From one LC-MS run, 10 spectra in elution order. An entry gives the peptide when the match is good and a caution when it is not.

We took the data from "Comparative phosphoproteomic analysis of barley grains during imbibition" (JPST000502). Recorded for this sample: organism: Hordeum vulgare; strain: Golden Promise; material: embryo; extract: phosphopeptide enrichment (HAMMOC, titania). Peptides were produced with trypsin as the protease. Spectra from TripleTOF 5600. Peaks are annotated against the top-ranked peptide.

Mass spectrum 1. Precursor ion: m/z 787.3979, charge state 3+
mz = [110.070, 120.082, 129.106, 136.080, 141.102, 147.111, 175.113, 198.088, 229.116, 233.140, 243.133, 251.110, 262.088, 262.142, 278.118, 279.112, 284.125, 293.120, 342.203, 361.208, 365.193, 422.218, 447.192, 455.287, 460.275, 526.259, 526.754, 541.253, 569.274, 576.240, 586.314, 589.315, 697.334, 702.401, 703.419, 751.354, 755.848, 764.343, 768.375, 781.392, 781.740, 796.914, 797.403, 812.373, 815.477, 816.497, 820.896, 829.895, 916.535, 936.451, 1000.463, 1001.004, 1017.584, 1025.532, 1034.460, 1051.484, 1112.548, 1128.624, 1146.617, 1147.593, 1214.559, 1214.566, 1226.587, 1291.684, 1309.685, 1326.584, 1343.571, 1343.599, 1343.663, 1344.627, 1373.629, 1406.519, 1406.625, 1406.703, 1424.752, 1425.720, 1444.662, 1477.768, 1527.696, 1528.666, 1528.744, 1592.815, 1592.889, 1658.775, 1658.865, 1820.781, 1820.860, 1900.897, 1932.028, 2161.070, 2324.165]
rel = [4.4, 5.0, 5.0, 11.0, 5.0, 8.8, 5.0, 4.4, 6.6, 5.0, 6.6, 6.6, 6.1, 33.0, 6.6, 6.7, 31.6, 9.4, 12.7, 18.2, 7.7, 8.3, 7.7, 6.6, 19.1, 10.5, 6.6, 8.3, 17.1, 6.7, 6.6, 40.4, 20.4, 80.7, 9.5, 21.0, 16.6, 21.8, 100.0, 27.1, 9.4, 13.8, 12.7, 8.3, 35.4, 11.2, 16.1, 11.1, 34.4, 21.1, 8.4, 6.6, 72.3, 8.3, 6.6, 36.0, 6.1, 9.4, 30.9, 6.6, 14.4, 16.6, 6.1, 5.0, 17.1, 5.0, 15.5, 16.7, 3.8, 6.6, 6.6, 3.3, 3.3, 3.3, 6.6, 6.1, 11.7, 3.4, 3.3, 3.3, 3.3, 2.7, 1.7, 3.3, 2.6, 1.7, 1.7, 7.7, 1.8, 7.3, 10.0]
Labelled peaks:
110.070,immonium H
120.082,immonium F
147.111,y(1)
229.116,int EV
243.133,int IE
262.142,y(2)
284.125,int PAD
342.203,int IEV
361.208,y(3)
365.193,b(3)
422.218,b(4)
455.287,int LIEV
460.275,y(4)
526.259,b(10) 2+
569.274,b(5)
589.315,y(5)
697.334,b(6)
702.401,y(6)
751.354,b(7)-NH3
764.343,b(14)-H2O 2+
768.375,b(7)
781.392,parent-H2O 3+
796.914,y(14) 2+
815.477,y(7)
820.896,b(15)-H2O 2+
829.895,b(15) 2+
916.535,y(8)
936.451,b(9)
1017.584,y(9)
1034.460,b(10)-NH3
1051.484,b(10)
1128.624,y(10)-H2O
1146.617,y(10)
1214.559,b(11)
1291.684,y(11)-H2O
1309.685,y(11)
1326.584,b(12)-NH3
1343.599,b(12)
1406.703,y(12)-H2O
1444.662,b(13)
1477.768,y(13)-H2O
1527.696,b(14)-H2O
1528.666,b(14)-NH3
1592.815,y(14)
1658.775,b(15)
1900.897,b(17)
Peptide candidates:
#1 NLHGFQAPADYETTLIEVVDK (confidence 0.99)
Molecular formula: C106H162N26O35 | Calculated monoisotopic mass: 2359.1696 Da | Intensity explained: 74% | Neutral mass: 2359.172 Da

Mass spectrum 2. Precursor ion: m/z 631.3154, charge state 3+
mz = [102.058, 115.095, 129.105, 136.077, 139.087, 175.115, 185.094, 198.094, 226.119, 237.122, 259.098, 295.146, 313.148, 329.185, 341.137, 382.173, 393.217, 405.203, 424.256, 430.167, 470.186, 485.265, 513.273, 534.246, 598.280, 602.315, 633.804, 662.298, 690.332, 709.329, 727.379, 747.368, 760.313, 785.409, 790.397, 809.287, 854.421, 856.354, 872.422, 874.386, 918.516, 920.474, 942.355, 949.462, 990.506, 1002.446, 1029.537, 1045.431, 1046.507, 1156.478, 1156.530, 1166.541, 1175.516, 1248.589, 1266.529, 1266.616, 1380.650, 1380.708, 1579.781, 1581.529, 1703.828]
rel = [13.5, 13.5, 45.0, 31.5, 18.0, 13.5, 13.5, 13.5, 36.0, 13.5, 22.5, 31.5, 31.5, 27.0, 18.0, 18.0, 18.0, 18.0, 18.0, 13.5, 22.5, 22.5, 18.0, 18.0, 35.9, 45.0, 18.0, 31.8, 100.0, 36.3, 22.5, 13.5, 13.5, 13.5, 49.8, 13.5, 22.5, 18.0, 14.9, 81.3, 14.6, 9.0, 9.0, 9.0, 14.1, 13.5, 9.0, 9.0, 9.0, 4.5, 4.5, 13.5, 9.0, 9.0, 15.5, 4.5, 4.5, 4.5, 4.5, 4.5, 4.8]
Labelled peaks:
136.077,immonium Y
185.094,b(2)
226.119,int PQ
295.146,b(3)-H2O
313.148,b(3)
329.185,int QSI
382.173,b(4)-H2O
393.217,int TYK
405.203,y(3)
513.273,b(5)
534.246,y(4)
633.804,y(10) 2+
662.298,y(5)
690.332,y(11) 2+
760.313,y(6)-NH3
790.397,y(13) 2+
854.421,y(14) 2+
856.354,y(7)-H2O
874.386,y(7)
1248.589,y(10)-H2O
1579.781,y(13)
Peptide candidates:
#1 SPQSIITYKPDQEKEE (confidence 0.99)
Molecular formula: C82H130N20O31 | Calculated monoisotopic mass: 1890.9211 Da | Intensity explained: 50% | Neutral mass: 1890.924 Da

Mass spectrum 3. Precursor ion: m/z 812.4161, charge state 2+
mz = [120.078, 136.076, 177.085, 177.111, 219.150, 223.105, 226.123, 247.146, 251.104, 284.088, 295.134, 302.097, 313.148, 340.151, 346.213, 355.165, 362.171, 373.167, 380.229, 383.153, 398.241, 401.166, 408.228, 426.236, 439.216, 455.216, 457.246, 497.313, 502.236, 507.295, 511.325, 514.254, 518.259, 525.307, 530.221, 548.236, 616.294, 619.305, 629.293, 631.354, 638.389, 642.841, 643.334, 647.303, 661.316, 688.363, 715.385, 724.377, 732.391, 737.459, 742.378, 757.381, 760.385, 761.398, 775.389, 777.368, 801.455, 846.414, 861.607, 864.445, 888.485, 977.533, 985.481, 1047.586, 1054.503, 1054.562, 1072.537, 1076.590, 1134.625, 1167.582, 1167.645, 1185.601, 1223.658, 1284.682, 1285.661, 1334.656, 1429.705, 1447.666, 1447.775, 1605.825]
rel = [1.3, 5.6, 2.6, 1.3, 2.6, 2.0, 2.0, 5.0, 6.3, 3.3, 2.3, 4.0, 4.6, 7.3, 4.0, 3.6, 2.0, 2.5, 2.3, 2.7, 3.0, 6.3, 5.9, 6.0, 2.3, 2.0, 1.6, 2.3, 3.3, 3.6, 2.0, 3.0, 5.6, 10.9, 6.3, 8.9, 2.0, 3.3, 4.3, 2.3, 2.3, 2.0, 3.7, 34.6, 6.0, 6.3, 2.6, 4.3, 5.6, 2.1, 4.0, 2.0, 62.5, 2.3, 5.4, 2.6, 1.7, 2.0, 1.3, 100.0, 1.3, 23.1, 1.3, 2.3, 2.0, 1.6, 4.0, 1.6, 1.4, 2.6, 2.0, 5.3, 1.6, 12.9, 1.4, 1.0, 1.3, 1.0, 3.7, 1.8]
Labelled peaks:
120.078,immonium F
136.076,immonium Y
177.085,y(2)
219.150,int VF-CO
247.146,int VF
251.104,int YS
284.088,b(3)-H2O
302.097,b(3)
313.148,int PAGS
340.151,y(3)
346.213,int VFV
362.171,int DVF
383.153,b(4)-H2O
401.166,b(4)
426.236,int PAGSI
439.216,y(4)
530.221,b(5)-H2O
548.236,b(5)
619.305,a(6)
629.293,b(6)-H2O
647.303,b(6)
732.391,a(7)
742.378,b(7)-H2O
760.385,b(7)
864.445,y(9)
977.533,y(10)
985.481,b(10)
1054.503,b(11)-H2O
1072.537,b(11)
1076.590,y(11)
1167.582,b(12)-H2O
1185.601,b(12)
1223.658,y(12)
1284.682,b(13)
1447.775,b(14)
Peptide candidates:
#1 EGDVFVIPAGSIVYSA (confidence 0.99)
Molecular formula: C75H114N16O24 | Calculated monoisotopic mass: 1622.8192 Da | Intensity explained: 74% | Neutral mass: 1622.818 Da

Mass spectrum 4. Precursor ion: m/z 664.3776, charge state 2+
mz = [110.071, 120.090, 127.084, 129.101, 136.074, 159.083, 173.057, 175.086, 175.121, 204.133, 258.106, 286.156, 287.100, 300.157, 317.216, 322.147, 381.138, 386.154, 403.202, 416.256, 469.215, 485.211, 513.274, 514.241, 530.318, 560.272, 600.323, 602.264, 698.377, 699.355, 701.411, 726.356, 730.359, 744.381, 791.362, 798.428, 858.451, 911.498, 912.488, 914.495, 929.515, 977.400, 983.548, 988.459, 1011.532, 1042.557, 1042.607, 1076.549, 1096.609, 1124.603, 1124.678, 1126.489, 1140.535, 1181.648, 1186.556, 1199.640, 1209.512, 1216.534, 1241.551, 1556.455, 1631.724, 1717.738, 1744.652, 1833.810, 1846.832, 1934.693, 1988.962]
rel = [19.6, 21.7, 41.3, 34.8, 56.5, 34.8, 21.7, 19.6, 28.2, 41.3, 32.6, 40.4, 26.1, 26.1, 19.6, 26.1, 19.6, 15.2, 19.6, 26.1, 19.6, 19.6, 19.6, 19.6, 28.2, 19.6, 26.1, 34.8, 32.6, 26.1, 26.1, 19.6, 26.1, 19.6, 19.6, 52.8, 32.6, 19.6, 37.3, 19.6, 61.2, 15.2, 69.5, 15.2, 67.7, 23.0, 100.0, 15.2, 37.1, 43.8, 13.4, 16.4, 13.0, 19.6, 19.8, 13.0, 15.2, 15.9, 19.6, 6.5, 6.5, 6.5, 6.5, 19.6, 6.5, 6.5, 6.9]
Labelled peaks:
129.101,y(1)-H2O
204.133,y(2)
286.156,b(2)
317.216,y(3)
798.428,b(7)
912.488,y(9)-NH3
929.515,y(9)
1011.532,b(9)
1042.607,y(10)
1124.603,b(10)
1181.648,b(11)
Peptide candidates:
#1 VWLAGRN(deam)NVIGK (confidence 0.95)
Molecular formula: C60H98N18O16 | Calculated monoisotopic mass: 1326.7408 Da | Intensity explained: 30% | Neutral mass: 1326.741 Da

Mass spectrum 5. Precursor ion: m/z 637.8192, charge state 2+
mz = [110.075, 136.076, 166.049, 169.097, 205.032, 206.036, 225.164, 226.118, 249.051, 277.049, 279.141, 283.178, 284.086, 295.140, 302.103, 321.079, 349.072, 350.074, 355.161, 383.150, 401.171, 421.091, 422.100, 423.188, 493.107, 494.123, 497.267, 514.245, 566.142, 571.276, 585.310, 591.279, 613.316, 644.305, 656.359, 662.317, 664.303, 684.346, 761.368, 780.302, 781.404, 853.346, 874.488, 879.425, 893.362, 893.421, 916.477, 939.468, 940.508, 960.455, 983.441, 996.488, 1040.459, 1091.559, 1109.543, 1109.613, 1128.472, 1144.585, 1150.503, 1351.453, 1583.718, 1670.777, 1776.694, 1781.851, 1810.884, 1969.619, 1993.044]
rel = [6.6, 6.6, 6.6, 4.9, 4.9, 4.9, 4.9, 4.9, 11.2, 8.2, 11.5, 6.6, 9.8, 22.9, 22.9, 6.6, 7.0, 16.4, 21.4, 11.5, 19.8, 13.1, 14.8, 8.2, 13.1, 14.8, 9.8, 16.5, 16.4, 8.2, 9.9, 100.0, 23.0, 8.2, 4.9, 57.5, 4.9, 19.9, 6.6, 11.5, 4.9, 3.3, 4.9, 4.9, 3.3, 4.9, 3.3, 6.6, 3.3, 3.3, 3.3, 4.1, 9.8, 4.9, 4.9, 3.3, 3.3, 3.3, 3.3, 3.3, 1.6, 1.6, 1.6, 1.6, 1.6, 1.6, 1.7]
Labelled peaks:
166.049,y(1)
169.097,int AP
226.118,int PAG
279.141,y(2)
284.086,b(3)-H2O
302.103,b(3)
383.150,b(4)-H2O
401.171,b(4)
423.188,y(4)
514.245,b(5)
591.279,y(6)
613.316,b(6)
644.305,y(7)-H2O
656.359,a(7)
662.317,y(7)
684.346,b(7)
761.368,y(8)
781.404,b(8)
996.488,b(11)
1091.559,b(12)-H2O
Peptide candidates:
#1 EGDVIVAPAGSIM(ox) (confidence 0.99)
Molecular formula: C54H91N13O20S | Calculated monoisotopic mass: 1273.6224 Da | Intensity explained: 52% | Neutral mass: 1273.624 Da

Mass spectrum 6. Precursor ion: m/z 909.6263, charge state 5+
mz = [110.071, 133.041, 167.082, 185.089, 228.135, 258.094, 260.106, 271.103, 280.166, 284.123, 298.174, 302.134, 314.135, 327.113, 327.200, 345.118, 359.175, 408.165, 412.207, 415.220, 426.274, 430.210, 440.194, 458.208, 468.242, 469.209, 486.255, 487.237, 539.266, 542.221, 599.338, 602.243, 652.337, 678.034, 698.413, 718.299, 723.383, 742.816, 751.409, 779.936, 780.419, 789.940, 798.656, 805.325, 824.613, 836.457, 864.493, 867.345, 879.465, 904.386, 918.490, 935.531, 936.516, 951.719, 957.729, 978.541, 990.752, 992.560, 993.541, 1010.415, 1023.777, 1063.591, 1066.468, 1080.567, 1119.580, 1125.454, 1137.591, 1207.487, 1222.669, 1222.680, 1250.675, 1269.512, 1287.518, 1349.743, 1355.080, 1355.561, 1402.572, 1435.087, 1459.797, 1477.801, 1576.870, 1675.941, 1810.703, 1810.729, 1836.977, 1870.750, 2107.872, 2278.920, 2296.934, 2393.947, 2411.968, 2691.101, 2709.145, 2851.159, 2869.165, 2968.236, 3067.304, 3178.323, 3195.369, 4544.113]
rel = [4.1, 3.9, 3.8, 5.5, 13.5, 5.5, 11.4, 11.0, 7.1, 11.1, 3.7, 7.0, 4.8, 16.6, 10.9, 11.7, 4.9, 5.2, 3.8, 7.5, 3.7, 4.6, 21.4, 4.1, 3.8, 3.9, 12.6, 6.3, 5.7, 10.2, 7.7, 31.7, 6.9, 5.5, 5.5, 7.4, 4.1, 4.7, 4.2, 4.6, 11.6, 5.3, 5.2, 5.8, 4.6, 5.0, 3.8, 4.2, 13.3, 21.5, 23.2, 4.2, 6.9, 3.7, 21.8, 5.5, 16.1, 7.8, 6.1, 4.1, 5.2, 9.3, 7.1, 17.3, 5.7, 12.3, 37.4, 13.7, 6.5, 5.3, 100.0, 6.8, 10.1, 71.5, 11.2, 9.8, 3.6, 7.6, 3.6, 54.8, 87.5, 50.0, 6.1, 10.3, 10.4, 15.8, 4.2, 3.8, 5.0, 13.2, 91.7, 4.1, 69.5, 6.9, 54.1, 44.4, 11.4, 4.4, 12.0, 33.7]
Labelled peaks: -
Peptide candidates: none found
Neutral mass: 4543.095 Da

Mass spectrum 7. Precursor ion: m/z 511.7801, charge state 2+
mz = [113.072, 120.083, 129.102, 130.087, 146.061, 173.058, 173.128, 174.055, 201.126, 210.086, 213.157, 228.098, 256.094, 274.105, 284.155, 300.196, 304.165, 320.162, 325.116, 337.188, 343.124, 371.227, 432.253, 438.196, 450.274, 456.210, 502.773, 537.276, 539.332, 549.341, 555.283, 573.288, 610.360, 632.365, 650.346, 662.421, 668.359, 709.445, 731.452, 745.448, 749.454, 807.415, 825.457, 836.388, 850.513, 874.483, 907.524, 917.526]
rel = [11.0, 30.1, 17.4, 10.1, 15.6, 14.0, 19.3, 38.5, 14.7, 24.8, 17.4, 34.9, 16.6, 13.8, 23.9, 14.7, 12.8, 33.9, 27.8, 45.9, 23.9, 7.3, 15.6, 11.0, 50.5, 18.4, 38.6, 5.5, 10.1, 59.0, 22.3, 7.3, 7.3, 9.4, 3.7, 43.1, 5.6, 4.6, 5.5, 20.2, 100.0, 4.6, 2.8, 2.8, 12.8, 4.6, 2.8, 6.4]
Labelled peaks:
129.102,y(1)-H2O
130.087,y(1)-NH3
173.058,b(2)
173.128,int SL-CO
201.126,int SL
256.094,b(3)-H2O
274.105,b(3)
304.165,int LW(kyn)
320.162,y(2)-NH3
337.188,y(2)
343.124,b(4)-H2O
450.274,y(3)
456.210,b(5)-H2O
502.773,parent-H2O 2+
549.341,y(4)
555.283,b(6)-H2O
573.288,b(6)
662.421,y(5)
668.359,b(7)-H2O
731.452,y(6)-H2O
749.454,y(6)
850.513,y(7)
907.524,y(8)
Peptide candidates:
#1 DGTSLVLW(kyn)K (confidence 0.90)
Molecular formula: C46H75N11O15 | Calculated monoisotopic mass: 1021.5444 Da | Intensity explained: 62% | Neutral mass: 1021.546 Da

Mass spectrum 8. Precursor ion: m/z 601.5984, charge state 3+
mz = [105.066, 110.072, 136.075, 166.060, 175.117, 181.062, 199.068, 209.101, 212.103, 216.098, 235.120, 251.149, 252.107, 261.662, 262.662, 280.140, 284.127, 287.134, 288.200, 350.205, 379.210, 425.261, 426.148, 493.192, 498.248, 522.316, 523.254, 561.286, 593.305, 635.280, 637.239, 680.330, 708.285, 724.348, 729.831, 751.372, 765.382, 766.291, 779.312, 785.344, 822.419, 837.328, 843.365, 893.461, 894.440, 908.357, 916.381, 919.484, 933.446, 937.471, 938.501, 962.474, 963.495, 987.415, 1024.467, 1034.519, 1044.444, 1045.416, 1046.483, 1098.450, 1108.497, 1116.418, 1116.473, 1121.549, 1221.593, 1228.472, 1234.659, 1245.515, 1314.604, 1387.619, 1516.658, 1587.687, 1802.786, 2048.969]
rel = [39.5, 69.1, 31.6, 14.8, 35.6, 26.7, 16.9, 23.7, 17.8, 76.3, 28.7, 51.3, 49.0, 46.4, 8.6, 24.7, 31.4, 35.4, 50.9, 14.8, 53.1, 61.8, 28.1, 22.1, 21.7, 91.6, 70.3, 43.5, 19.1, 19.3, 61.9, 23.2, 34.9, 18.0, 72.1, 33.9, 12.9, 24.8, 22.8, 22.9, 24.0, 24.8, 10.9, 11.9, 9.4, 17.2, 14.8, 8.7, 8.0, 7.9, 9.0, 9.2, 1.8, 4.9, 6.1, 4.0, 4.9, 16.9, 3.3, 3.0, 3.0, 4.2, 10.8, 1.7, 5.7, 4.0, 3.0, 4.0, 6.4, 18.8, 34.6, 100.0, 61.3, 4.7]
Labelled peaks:
110.072,immonium H
199.068,b(2)-NH3
216.098,b(2)
280.140,int AHA
287.134,b(3)
766.291,y(4)
785.344,y(13)-H2O 2+
837.328,y(5)
908.357,y(6)
1045.416,y(7)
1116.473,y(8)
1228.472,y(9)-NH3
1245.515,y(9)
1516.658,y(12)
1587.687,y(13)
1802.786,parent
Peptide candidates:
#1 SQASALEAHAAPNC(gsh)K (confidence 0.80)
Neutral mass: 1801.773 Da

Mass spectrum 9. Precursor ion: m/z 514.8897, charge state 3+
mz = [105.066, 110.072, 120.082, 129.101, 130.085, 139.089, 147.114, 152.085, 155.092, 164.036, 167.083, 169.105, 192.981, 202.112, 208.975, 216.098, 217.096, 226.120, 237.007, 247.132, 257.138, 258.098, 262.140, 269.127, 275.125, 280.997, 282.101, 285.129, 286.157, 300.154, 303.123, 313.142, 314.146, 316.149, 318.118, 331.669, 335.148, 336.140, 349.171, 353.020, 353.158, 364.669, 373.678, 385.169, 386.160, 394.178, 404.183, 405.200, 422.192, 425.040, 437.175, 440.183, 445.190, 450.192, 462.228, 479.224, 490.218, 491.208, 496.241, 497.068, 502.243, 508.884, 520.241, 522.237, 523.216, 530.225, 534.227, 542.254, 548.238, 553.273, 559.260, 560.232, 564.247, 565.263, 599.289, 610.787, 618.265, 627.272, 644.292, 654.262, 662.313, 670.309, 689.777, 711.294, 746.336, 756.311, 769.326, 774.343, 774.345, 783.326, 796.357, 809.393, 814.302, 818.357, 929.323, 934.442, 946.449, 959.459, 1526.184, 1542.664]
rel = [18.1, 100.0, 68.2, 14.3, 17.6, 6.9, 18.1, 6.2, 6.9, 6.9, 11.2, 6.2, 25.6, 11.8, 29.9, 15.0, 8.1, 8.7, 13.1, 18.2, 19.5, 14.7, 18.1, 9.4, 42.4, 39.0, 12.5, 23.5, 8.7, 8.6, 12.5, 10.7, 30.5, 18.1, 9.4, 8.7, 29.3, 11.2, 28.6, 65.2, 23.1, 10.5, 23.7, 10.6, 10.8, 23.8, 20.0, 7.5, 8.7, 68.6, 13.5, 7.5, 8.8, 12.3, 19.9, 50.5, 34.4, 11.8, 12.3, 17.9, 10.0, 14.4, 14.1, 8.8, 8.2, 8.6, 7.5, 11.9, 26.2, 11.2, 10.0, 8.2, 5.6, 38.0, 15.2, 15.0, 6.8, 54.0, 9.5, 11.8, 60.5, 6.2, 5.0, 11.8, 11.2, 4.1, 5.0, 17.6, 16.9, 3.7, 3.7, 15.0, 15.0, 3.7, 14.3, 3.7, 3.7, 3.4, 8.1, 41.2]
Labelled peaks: -
Peptide candidates: none found
Neutral mass: 1541.647 Da

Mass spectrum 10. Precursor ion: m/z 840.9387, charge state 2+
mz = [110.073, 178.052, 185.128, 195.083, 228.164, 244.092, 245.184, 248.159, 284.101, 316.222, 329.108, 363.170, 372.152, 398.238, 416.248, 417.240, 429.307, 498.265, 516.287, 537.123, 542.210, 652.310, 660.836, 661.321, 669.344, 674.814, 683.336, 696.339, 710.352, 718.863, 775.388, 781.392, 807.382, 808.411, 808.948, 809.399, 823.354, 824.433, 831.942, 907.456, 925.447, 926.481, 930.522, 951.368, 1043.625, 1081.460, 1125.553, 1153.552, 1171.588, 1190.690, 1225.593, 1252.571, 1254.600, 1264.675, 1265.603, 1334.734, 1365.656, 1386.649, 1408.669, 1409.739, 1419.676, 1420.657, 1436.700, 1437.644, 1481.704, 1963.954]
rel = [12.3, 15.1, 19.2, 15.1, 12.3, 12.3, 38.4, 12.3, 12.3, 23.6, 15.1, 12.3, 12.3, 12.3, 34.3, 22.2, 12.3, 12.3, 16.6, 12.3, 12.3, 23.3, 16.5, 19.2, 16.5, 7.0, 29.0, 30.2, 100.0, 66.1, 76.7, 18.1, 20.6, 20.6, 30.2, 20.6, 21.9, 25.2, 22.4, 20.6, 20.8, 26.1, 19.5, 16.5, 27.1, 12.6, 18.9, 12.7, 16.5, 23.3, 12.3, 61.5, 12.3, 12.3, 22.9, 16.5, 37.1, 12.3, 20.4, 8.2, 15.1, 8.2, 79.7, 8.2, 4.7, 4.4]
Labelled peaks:
248.159,y(2)
398.238,y(4)-H2O
416.248,y(4)
781.392,y(16)-NH3 2+
807.382,b(8)
930.522,y(10)
1043.625,y(11)
1190.690,y(12)
1334.734,y(14)
Peptide candidates:
#1 TPM(ox)GSFLGGLSSLPATK picked at isotope +1 (confidence 0.70)
Neutral mass: 1679.863 Da (M+1 peak)